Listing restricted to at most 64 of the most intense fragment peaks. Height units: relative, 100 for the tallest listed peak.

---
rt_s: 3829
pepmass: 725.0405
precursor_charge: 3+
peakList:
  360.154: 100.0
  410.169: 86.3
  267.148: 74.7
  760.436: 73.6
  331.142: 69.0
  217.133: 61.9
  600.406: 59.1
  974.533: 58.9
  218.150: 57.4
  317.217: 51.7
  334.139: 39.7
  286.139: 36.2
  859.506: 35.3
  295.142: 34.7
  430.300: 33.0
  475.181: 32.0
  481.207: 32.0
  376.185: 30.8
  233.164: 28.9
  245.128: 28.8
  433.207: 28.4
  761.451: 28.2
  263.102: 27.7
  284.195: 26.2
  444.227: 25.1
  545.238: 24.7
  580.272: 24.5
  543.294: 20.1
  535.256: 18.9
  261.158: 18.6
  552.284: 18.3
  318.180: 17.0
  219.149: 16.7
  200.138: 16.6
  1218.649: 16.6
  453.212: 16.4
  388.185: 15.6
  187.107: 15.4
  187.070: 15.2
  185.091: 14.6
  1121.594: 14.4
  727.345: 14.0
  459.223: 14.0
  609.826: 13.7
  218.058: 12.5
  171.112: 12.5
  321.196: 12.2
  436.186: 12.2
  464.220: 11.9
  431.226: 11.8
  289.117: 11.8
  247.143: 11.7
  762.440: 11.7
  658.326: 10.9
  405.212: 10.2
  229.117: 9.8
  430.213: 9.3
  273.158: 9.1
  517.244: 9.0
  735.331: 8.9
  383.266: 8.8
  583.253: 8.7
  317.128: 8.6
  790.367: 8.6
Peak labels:
- 218.150: y_2
- 317.217: y_3
- 430.300: y_4
- 600.406: y_6
- 760.436: y_7
- 859.506: y_8
- 974.533: y_9
- 1121.594: y_10
- 1218.649: y_11
- 609.826: y_11++
- 295.142: b_2
- 410.169: b_3
- 481.207: b_4
- 580.272: b_5
- 727.345: b_6
- 200.138: y_2-H2O
- 267.148: a_2
- 453.212: a_4
- 171.112: int. AV
- 187.070: int. DA
- 217.133: int. PF-CO
- 218.058: int. C(cam)G
- 219.149: int. VF-CO
- 229.117: int. LD
- 233.164: int. FL-CO
- 245.128: int. PF
- 247.143: int. VF
- 261.158: int. FL
- 263.102: int. FD
- 284.195: int. GLI
- 286.139: int. DAV
- 317.128: int. VC(cam)G
- 318.180: int. AVF
- 331.142: int. C(cam)GL
- 334.139: int. FDA
- 360.154: int. DPF
- 376.185: int. FLD
- 383.266: int. GLIV
- 430.213: int. VC(cam)GL
- 433.207: int. FDAV
- 444.227: int. C(cam)GLI
- 459.223: int. PFDV
- 475.181: int. DPFD
Top candidate: FFDAVFLDPFDVC(cam)GLIVAK
P(correct): 99%
Elemental formula: C105H153N21O27S | Error: +1.4 ppm | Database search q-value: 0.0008 | Neutral mass: 2172.100 Da

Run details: The sample: genotype: wild type. Proteins were subjected to digestion with trypsin. Method used for fragmentation: HCD.